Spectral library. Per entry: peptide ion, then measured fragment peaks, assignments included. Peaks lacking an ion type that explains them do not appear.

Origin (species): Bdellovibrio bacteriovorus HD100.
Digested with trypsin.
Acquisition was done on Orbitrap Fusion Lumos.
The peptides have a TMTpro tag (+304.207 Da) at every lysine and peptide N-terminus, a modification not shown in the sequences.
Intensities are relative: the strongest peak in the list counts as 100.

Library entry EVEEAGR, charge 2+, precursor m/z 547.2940
- 215.114(25) (y2-NH3)
- 232.140(12) (y2)
- 286.150(18) (y3-NH3)
- 303.177(100) (y3)
- 305.215(5) (whole tag)
- 358.161(12) (int VEE)
- 406.261(13) (a1)
- 414.209(7) (y4-H2O)
- 415.192(6) (y4-NH3)
- 429.198(8) (int VEEA)
- 432.219(64) (y4)
- 434.257(45) (b1)
- 505.330(7) (a2)
- 533.325(44) (b2)
- 538.288(5) (p-H2O 2+)
- 543.252(5) (y5-H2O)
- 544.236(6) (y5-NH3)
- 561.260(15) (y5)
- 634.374(7) (a3)
- 660.330(75) (y6)
- 662.368(81) (b3)
- 763.413(14) (a4)
- 791.410(93) (b4)
- 834.451(6) (a5)
- 862.447(30) (b5)
Probability correct: 99%

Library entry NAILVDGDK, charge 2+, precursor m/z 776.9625
- 305.214(18) (whole tag)
- 391.263(6) (a1)
- 419.258(50) (b1)
- 451.320(72) (y1)
- 462.300(15) (a2)
- 490.294(80) (b2)
- 566.348(9) (y2)
- 575.384(25) (a3)
- 586.352(2) (b3-NH3)
- 603.378(100) (b3)
- 623.368(92) (y3)
- 688.469(7) (a4)
- 699.437(3) (b4-NH3)
- 716.462(83) (b4)
- 738.394(65) (y4)
- 767.960(10) (p-H2O 2+)
- 768.460(16) (p-H2O 2+ M+1)
- 787.535(6) (a5)
- 815.530(51) (b5)
- 837.462(44) (y5)
- 913.532(4) (b6-NH3)
- 930.557(69) (b6)
- 932.539(4) (y6-H2O)
- 950.547(55) (y6)
- 987.582(6) (b7)
- 1063.628(20) (y7)
- 1085.580(3) (b8-NH3)
- 1102.603(39) (b8)
- 1134.670(18) (y8)
Probability correct: 99%

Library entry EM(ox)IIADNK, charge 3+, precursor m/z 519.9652
- 305.214(35) (whole tag)
- 434.258(45) (b1)
- 451.320(39) (y1)
- 517.293(15) (b2-CH4SO)
- 565.363(21) (y2)
- 581.292(100) (b2)
- 630.377(14) (b3-CH4SO)
- 666.380(25) (a3)
- 680.391(24) (y3)
- 694.376(72) (b3)
- 733.411(7) (y4-H2O)
- 734.401(4) (y4-NH3)
- 751.426(32) (y4)
- 807.458(5) (b4)
Probability correct: 99%

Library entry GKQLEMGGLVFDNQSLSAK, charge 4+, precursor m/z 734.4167
- 305.215(10) (whole tag)
- 451.319(45) (y1)
- 518.345(9) (b4 2+)
- 522.357(28) (y2)
- 582.866(19) (b5 2+)
- 609.388(65) (y3)
- 648.381(15) (b6 2+)
- 676.895(9) (b7 2+)
- 705.406(82) (b8 2+)
- 722.471(17) (y4)
- 761.947(100) (b9 2+)
- 809.510(16) (y5)
- 942.531(17) (b12 2+)
- 999.554(7) (b13 2+)
Probability correct: 99%

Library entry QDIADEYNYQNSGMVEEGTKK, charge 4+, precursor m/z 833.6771
- 136.075(63) (immonium Y)
- 202.082(5) (int NS)
- 245.076(16) (int DE)
- 250.119(10) (int YN-CO)
- 278.113(19) (int YN)
- 292.128(8) (int YQ)
- 305.215(9) (whole tag)
- 316.114(10) (int ADE)
- 406.172(4) (int NYQ)
- 433.271(16) (b1)
- 441.176(9) (int YNY)
- 442.313(5) (y2 2+)
- 451.320(31) (y1)
- 492.839(6) (y3 2+)
- 521.349(33) (y4 2+)
- 548.299(60) (b2)
- 585.870(24) (y5 2+)
- 641.387(10) (y6-H2O 2+)
- 650.392(60) (y6 2+)
- 661.383(58) (b3)
- 699.926(50) (y7 2+)
- 732.421(54) (b4)
- 765.446(13) (y8 2+)
- 793.956(47) (y9 2+)
- 837.472(38) (y10 2+)
- 847.447(68) (b5)
- 885.984(17) (y11-NH3 2+)
- 894.494(47) (y11 2+)
- 948.495(13) (a6)
- 950.010(23) (y12-NH3 2+)
- 958.521(19) (y12 2+)
- 976.490(100) (b6)
- 1040.055(7) (y13 2+)
- 1040.555(13) (y13 2+ M+1)
- 1041.695(10) (y4)
- 1097.079(7) (y14 2+)
- 1111.552(6) (a7)
- 1139.547(26) (b7)
- 1170.740(5) (y5)
- 1225.609(4) (a8)
- 1236.578(5) (b8-NH3)
- 1253.596(40) (b8)
- 1299.776(10) (y6)
- 1416.662(12) (b9)
Probability correct: 99%